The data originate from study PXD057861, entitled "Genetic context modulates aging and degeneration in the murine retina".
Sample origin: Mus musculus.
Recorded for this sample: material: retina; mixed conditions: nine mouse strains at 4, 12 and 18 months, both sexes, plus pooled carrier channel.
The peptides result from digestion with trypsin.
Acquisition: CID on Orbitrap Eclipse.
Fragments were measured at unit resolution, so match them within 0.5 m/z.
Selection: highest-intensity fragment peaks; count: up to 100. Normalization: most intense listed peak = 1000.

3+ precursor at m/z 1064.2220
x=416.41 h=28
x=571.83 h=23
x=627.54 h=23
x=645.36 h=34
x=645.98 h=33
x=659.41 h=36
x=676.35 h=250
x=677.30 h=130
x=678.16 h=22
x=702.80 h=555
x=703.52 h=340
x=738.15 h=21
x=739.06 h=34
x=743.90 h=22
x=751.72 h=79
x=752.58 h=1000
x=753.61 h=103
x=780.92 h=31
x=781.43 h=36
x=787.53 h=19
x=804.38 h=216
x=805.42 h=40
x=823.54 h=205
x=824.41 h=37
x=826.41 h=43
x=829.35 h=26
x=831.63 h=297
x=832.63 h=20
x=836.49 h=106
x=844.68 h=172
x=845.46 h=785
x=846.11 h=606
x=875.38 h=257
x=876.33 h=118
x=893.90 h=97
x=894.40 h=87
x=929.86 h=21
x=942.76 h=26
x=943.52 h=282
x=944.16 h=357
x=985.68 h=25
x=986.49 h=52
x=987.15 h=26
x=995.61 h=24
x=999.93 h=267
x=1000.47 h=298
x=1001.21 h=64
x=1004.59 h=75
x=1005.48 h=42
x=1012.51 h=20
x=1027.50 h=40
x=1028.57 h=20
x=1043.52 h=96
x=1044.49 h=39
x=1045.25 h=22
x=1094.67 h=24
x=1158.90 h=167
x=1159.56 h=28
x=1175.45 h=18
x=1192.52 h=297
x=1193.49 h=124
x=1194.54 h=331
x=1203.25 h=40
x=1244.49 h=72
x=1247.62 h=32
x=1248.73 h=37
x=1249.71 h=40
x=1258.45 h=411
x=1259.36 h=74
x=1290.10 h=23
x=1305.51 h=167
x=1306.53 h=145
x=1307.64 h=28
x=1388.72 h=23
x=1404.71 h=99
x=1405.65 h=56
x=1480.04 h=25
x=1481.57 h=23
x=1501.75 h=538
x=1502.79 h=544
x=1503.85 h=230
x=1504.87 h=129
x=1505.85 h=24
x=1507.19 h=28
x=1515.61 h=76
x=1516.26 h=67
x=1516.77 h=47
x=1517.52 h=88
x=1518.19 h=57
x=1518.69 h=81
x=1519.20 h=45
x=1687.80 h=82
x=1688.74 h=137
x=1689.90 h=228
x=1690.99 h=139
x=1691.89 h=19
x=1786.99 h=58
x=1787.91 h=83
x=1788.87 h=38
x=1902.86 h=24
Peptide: [TMTpro]-EK[TMTpro]EFFDVWPVLMGEAQPYSGPR (prob. 0.99)
Formula: C136[13C]14H222N30[15N]4O40S
Intensity explained: 61%
Bonds covered: 11 of 21
Peak labels: [(676.35, "y6+"), (804.38, "y7+"), (875.38, "y8+"), (1004.59, "y9+"), (1192.52, "y11+"), (1305.51, "y12+"), (702.80, "y13++"), (1501.75, "y14+"), (1687.80, "y15+"), (844.68, "y15++"), (995.61, "b3+"), (571.83, "b4++"), (752.58, "b7++"), (1689.90, "b8+"), (845.46, "b8++"), (1786.99, "b9+"), (943.52, "b10++"), (1000.47, "b11++"), (1158.90, "b14++"), (1194.54, "b15++"), (1258.45, "b16++"), (986.49, "y9-H2O+"), (1043.52, "y10-H2O+"), (893.90, "y16++ or b9++"), (1404.71, "y13+ or b6+"), (677.30, "y6+ M+1"), (805.42, "y7+ M+1"), (876.33, "y8+ M+1"), (1005.48, "y9+ M+1"), (1193.49, "y11+ M+1"), (1306.53, "y12+ M+1"), (1502.79, "y14+ M+1"), (1690.99, "b8+ M+1")]